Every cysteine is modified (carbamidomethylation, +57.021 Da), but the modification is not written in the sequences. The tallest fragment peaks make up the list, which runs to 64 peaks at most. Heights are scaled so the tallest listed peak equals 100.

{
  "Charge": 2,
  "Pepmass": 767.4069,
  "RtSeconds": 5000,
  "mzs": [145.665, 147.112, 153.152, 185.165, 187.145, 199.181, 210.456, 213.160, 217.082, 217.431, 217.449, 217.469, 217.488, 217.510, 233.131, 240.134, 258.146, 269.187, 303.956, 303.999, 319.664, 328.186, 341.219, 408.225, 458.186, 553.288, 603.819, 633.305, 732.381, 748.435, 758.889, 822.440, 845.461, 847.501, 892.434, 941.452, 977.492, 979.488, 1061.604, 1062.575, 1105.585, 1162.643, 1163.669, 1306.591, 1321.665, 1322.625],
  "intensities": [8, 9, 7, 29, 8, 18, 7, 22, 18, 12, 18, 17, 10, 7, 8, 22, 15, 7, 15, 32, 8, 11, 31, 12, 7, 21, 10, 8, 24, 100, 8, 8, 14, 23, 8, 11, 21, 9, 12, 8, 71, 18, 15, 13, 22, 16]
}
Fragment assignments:
185.165	a2
213.160	b2
328.186	b3
553.288	y9++
603.819	y10++
633.305	y5
732.381	y6
758.889	p-NH3++
845.461	y7
1105.585	y9
1321.665	y11
ID: VLDTPYLVNSAWR, 99%
Calculated mass: 1532.7987 Da
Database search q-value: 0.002
Source protein: Prominin-1-A (prom1a, Q9W735)
Residues: 523-535
Residues whose order the peaks leave open: V1-L2, P5-Y6, N9-R13
Apparently also in the isolation window: GSLLTDVVPPVNPPK (2+, m/z 766.94): y1 147.112, b3 258.146, y3 341.219, y7 748.435, y8 847.501, y10 1061.604, y11 1162.643

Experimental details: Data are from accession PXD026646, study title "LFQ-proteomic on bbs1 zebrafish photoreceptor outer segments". The biological material was derived from Danio rerio. Sample details: material: photoreceptor outer segments (retina); genotype: wild type sibling; time: adult, 5 months; extract: sucrose gradient enriched outer segments. Digested with trypsin. These are HCD spectra acquired on Q Exactive HF.